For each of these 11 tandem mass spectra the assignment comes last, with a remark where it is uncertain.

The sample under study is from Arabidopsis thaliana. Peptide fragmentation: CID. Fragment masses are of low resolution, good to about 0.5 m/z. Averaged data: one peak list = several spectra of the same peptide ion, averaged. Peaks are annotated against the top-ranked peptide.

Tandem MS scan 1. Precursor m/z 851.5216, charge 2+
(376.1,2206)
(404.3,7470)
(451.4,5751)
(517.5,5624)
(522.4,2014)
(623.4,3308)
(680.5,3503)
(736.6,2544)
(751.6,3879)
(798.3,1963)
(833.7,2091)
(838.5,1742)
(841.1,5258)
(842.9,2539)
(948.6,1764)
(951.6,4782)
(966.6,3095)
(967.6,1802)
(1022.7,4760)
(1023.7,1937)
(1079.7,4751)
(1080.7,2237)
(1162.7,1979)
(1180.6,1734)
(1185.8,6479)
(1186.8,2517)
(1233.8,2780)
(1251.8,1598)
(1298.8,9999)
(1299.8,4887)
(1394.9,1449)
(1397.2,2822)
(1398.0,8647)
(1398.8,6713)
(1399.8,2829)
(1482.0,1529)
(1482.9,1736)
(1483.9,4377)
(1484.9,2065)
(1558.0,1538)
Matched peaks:
* 451.4 = y1 +K[iTRAQ8plex]
* 522.4 = y2 +A
* 623.4 = y3 +T
* 736.6 = y4 +I
* 951.6 = y6 +SQ
* 1022.7 = y7 +A
* 1185.8 = y8 +Y
* 1298.8 = y9 +I
* 404.3 = b1 +[iTRAQ8plex]-V
* 517.5 = b2 +I
* 680.5 = b3 +Y
* 751.6 = b4 +A
* 838.5 = b5 +S
* 966.6 = b6 +Q
* 1079.7 = b7 +I
* 1180.6 = b8 +T
* 1251.8 = b9 +A
* 948.6 = b6-18
* 1162.7 = b8-18
* 1233.8 = b9-18
* 842.9 = precursor-18^2
* 967.6 = b6 M+1
* 1023.7 = y7 M+1
* 1080.7 = b7 M+1
* 1186.8 = y8 M+1
* 1299.8 = y9 M+1
Shortlist:
1. [iTRAQ8plex]-VIYASQITAK[iTRAQ8plex] (0.99)
Stretches of unproven order: none

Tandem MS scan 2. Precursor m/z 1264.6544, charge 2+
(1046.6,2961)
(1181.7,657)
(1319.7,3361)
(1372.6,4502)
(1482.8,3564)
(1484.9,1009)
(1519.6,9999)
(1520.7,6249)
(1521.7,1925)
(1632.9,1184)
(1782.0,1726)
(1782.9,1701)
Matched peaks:
* 1319.7 = y11
* 1482.8 = y12 +Y
* 1782.0 = y14 +WL
* 1046.6 = b6
* 1372.6 = b8 +YY
* 1519.6 = b9 +F
* 1181.7 = a7
* 1520.7 = b9 M+1
* 1782.9 = y14 M+1
Shortlist:
1. [iTRAQ8plex]-EPSEWLYYFPPLAVEDLR (0.90)
Stretches of unproven order: E1-E4, W5-L6, P10-R18

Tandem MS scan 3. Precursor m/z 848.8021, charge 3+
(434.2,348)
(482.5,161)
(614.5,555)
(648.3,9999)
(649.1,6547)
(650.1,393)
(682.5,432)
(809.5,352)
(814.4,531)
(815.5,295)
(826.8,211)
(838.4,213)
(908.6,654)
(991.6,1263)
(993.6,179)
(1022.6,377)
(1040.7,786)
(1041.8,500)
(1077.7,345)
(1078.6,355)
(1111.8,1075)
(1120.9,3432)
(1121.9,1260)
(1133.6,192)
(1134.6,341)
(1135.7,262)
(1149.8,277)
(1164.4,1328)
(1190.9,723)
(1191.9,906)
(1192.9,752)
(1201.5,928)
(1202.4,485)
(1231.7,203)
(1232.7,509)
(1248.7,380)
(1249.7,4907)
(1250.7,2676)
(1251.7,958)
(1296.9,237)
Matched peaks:
* 614.5 = y2 +YK[iTRAQ8plex]
* 814.4 = y4 +AE
* 1040.7 = y6 +PE
* 648.3 = y8^2 +VR
* 434.2 = b1 +[iTRAQ8plex]-E
* 809.5 = b4 +NNF
* 908.6 = b5 +V
* 1134.6 = b7 +IL
* 1249.7 = b8 +D
* 1022.6 = y6-18
* 1231.7 = b8-18
* 1232.7 = b8-17
* 815.5 = y4 M+1
* 1041.8 = y6 M+1
* 1135.7 = b7 M+1
* 1250.7 = b8 M+1
Shortlist:
1. [iTRAQ8plex]-ENNFVILDVRPEAEYK[iTRAQ8plex] (0.99)
Stretches of unproven order: N2-F4, V9-R10, P11-E12, A13-E14, Y15-K16

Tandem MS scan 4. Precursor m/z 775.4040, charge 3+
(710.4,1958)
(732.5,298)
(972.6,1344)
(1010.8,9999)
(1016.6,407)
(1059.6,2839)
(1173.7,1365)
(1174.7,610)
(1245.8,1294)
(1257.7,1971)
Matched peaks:
* 710.4 = y3 +C[Carbamidomethyl]VK[iTRAQ8plex]
* 1257.7 = b8
Shortlist:
1. [iTRAQ8plex]-IMSDTYEIVEEC[Carbamidomethyl]VK[iTRAQ8plex] (0.60)

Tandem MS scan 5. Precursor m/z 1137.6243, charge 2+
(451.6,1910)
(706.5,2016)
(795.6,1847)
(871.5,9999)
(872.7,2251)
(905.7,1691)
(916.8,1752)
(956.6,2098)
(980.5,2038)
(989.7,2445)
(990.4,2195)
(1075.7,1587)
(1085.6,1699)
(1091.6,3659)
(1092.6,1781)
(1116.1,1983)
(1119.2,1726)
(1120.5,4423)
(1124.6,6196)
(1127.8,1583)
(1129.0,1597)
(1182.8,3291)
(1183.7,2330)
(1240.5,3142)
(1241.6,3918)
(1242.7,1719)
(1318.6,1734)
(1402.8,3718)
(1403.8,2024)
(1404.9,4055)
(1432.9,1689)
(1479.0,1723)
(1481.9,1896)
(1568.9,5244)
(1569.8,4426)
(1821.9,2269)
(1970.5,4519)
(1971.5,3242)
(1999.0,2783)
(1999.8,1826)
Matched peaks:
* 451.6 = y1 +K[iTRAQ8plex]
* 956.6 = y6
* 1085.6 = y7 +E
* 1568.9 = y11
* 706.5 = b3 +[iTRAQ8plex]-NTW
* 916.8 = b5 +PL
* 1318.6 = b8 +C[Carbamidomethyl]LE
* 1569.8 = y11 M+1
Shortlist:
1. [iTRAQ8plex]-NTWPLC[Carbamidomethyl]LEFLTSGK[iTRAQ8plex] (0.90)
Stretches of unproven order: N1-W3, P4-L5, C6-L7, F9-G13

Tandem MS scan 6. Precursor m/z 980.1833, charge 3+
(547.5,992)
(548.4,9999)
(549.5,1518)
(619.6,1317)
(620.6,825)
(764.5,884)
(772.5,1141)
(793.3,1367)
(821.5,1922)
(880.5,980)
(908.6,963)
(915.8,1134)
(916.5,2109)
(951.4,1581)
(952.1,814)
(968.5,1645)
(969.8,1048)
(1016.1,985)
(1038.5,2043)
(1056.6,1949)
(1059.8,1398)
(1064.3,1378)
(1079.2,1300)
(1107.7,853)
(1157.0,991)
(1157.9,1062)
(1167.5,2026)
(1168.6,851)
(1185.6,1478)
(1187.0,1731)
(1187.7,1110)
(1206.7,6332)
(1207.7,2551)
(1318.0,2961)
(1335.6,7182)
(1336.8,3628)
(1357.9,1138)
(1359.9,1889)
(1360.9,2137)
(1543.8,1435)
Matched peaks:
* 548.4 = y2 +PK[iTRAQ8plex]
* 764.5 = y4 +SE
* 821.5 = y5 +G
* 908.6 = y6 +S
* 547.5 = b2 +[iTRAQ8plex]-LE
* 1107.7 = b8
* 1206.7 = b9 +V
* 1335.6 = b10 +E
* 880.5 = b14^2
* 951.4 = b16^2 +AA
* 1016.1 = b17^2 +E
* 1059.8 = b18^2 +S
* 1543.8 = b12-18
* 772.5 = b12-18^2
* 1079.2 = b19-18^2
* 549.5 = y2 M+1
* 1207.7 = b9 M+1
* 1336.8 = b10 M+1
Shortlist:
1. [iTRAQ8plex]-LESVDTSAVEPEVVAAESGSEPK[iTRAQ8plex] (0.90)
Stretches of unproven order: L1-E2, S3-A8, P11-V14, S20-E21, P22-K23

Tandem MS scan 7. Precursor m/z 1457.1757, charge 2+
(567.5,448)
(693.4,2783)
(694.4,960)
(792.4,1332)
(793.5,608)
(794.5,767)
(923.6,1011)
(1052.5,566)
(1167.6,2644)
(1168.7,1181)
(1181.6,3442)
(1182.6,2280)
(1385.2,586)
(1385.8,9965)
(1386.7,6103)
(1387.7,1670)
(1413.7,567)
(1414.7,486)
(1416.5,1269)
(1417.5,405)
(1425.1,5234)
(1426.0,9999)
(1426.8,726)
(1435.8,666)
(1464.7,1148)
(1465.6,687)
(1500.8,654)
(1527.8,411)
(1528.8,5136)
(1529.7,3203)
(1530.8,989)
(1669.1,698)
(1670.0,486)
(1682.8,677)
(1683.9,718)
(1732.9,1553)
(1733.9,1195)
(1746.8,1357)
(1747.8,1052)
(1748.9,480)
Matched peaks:
* 693.4 = y5
* 792.4 = y6 +V
* 1181.6 = y9 +PYE
* 1385.8 = y11 +GF
* 1746.8 = y14 +M[Oxidation]VD
* 567.5 = b2 +[iTRAQ8plex]-YV
* 794.5 = b5 +GGI
* 923.6 = b6 +E
* 1052.5 = b7 +E
* 1167.6 = b8 +D
* 1413.7 = b10 +M[Oxidation]V
* 1528.8 = b11 +D
* 1732.9 = b13 +GF
* 694.4 = y5 M+1
* 793.5 = y6 M+1
* 1168.7 = b8 M+1
* 1182.6 = y9 M+1
* 1386.7 = y11 M+1
* 1414.7 = b10 M+1
* 1529.7 = b11 M+1
* 1733.9 = b13 M+1
* 1747.8 = y14 M+1
Shortlist:
1. [iTRAQ8plex]-YVGGIEEDM[Oxidation]VDGFPYEVPEEYR (0.90)
Stretches of unproven order: Y1-V2, G3-I5, M9-V10, G12-F13, P14-E16, P18-R22

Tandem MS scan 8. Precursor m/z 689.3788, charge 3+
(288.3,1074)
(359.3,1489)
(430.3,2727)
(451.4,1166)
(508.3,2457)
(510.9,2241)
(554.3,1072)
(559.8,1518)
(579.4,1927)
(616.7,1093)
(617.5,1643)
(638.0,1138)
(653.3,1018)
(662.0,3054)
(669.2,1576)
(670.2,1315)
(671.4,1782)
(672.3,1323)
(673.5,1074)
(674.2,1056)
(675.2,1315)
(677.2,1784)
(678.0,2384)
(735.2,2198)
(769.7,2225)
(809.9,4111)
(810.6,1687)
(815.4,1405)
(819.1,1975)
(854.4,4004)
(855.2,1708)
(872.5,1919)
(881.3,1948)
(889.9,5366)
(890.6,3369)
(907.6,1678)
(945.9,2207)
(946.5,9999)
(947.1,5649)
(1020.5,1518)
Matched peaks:
* 288.3 = y2 +IR
* 359.3 = y3 +A
* 430.3 = y4 +A
* 815.4 = y8
* 872.5 = y9 +G
* 907.6 = b6
* 1020.5 = b7 +I
* 662.0 = b11^2
* 769.7 = b13^2 +NT
* 819.1 = b14^2 +V
* 854.4 = b15^2 +A
* 889.9 = b16^2 +A
* 946.5 = b17^2 +I
* 617.5 = b10-18^2
* 809.9 = b14-18^2
Shortlist:
1. [iTRAQ8plex]-EGLM[Oxidation]VGISSGANTVAAIR (0.90)
Stretches of unproven order: E1-G6, N12-T13

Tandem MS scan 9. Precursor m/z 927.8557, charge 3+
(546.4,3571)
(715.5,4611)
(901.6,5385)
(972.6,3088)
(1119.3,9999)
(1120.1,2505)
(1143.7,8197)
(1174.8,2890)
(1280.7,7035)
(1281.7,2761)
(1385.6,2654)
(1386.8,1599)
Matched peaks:
* 715.5 = y7
* 1385.6 = y15
* 546.4 = b3 +[iTRAQ8plex]-GLA
* 1119.3 = b23^2
* 1174.8 = b24-18^2
* 1143.7 = b10 or y12
* 1386.8 = y15 M+1
Shortlist:
1. [iTRAQ8plex]-GLAVGLASIGPGVGQGTAAGQAVEGIAR (0.60)

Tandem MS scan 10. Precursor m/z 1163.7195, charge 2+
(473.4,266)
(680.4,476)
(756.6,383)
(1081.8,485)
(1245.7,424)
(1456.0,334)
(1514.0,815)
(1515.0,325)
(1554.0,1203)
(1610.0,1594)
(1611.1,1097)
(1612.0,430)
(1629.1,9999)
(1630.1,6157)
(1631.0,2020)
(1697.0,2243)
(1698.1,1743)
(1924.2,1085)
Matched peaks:
* 1245.7 = y8
* 1456.0 = y10 +PI
* 1610.0 = y12 +GP
* 1697.0 = y13 +S
* 1081.8 = b8
* 1514.0 = b9 +K[iTRAQ8plex]
* 1629.1 = b10 +D
* 680.4 = y6-18
* 756.6 = b5-18
* 1515.0 = b9 M+1
* 1630.1 = b10 M+1
* 1698.1 = y13 M+1
Shortlist:
1. [iTRAQ8plex]-VLISGPPIK[iTRAQ8plex]DPEALLR (0.90)
Stretches of unproven order: V1-I3, G5-P6, P7-I8, P11-R16

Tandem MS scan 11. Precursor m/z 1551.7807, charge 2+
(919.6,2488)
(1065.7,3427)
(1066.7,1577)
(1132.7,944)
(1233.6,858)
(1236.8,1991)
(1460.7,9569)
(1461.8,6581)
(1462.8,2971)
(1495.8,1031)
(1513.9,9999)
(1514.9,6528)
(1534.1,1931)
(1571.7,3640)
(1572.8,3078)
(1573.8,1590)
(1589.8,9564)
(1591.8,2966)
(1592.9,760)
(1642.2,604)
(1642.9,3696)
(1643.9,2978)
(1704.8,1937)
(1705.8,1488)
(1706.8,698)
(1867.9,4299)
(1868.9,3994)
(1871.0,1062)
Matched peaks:
* 1460.7 = y13
* 1589.8 = y14 +E
* 1704.8 = y15 +D
* 1867.9 = y16 +Y
* 1065.7 = b7
* 1513.9 = b11
* 1642.9 = b12 +E
* 1871.0 = b14 +PM
* 1495.8 = b11-18
* 1066.7 = b7 M+1
* 1461.8 = y13 M+1
* 1514.9 = b11 M+1
* 1643.9 = b12 M+1
* 1705.8 = y15 M+1
* 1868.9 = y16 M+1
Shortlist:
1. [iTRAQ8plex]-TTQALVFGIYDEPMTGGQC[Carbamidomethyl]NLVVER (0.90)
Stretches of unproven order: T1-F7, G8-I9, P13-M14, T15-R25